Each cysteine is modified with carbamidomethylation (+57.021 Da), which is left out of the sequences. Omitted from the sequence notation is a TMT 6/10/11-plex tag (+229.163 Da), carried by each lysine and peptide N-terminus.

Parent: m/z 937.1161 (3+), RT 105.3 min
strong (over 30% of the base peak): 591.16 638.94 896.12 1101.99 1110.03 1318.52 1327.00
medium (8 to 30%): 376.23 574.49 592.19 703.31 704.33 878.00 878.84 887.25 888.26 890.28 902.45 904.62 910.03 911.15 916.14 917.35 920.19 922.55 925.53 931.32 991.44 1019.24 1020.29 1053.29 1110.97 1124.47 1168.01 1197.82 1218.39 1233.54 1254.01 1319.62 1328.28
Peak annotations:
991.44 → y8
638.94 → y10++
703.31 → y11++
896.12 → y14++
1110.03 → y17++
1168.01 → y18++
1233.54 → y19++
591.16 → b3
890.28 → b5
910.03 → b12++
1254.01 → b18++
1318.52 → b19++
574.49 → y9++ or b7++
931.32 → precursor-H2O+++
592.19 → b3 13C
Ranking:
1. DMDLWEQQEEERITTMQLER: 0.99
Mods: only the fixed ones
Precursor mass error: +0.1 ppm
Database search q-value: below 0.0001
Observed mass: 2808.326 Da

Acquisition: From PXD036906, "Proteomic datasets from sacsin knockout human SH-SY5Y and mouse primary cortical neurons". The sample comes from Mus musculus. The proteins had been digested by trypsin. Fragment ions were generated by CID. The fragment scans are low resolution (about ±0.5 m/z).